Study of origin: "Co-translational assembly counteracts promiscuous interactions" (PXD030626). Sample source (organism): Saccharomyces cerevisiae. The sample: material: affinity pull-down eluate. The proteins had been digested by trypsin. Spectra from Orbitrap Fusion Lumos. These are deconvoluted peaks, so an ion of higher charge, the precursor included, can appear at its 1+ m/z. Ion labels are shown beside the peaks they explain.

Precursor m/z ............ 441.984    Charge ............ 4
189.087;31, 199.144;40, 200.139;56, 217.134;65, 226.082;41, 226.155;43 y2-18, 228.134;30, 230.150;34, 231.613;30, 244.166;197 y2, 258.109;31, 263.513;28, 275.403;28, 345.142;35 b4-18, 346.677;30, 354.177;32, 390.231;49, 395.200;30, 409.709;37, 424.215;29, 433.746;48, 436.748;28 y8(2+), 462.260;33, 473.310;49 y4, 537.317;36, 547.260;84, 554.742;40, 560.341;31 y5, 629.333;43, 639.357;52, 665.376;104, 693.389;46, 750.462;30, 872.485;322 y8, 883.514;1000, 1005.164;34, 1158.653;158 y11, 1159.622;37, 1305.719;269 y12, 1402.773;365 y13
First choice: SSSTPFGTKPNTSTKPK
ID confidence: highly likely, 90%
Modified residues: none; Elemental formula: C76H125N21O27; Source protein: Nucleoporin NUP159 (NUP159, P40477); Location: 684-700; Species: Saccharomyces cerevisiae; Neutral mass: 1763.907 Da; Residues the ladder does not order: S1-T4, G7-K9, P10-T12, T14-K15, P16-K17